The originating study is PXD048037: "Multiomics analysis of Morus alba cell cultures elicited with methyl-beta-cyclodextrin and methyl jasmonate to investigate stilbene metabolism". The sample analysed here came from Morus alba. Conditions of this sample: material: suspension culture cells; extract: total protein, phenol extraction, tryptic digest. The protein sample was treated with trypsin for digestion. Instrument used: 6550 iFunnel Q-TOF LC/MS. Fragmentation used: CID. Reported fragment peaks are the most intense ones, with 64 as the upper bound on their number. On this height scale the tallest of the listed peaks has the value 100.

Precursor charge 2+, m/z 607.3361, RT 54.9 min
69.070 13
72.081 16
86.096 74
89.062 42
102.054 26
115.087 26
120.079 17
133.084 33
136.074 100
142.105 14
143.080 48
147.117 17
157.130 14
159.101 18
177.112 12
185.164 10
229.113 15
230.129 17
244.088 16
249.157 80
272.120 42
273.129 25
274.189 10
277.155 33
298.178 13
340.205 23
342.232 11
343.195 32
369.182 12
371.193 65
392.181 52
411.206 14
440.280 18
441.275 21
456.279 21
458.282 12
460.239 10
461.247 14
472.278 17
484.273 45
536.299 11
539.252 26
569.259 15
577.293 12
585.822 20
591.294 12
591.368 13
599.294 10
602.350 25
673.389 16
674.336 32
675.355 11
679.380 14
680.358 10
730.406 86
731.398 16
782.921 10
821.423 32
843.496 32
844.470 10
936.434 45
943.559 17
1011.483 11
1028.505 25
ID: AAEVIGADGGLLK 0.90
PTMs: none
Chemical formula: C53H92N14O18
Calculated monoisotopic mass: 1212.6714 Da
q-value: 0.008
Protein: Thioredoxin O1 (L484_009848, W9R4T1)
Residues: 135-147
Order taken from the database: D8-K13
Fragment matches: {"imm. V": 72.081, "imm. L/I": 86.096, "imm. E": 102.054, "a2": 115.087, "b2": 143.080, "b3": 272.120, "a4": 343.195, "b4": 371.193, "a5": 456.279, "b5": 484.273, "y11^2": 536.299, "y6": 602.350, "y7": 673.389, "y8": 730.406, "y9": 843.496}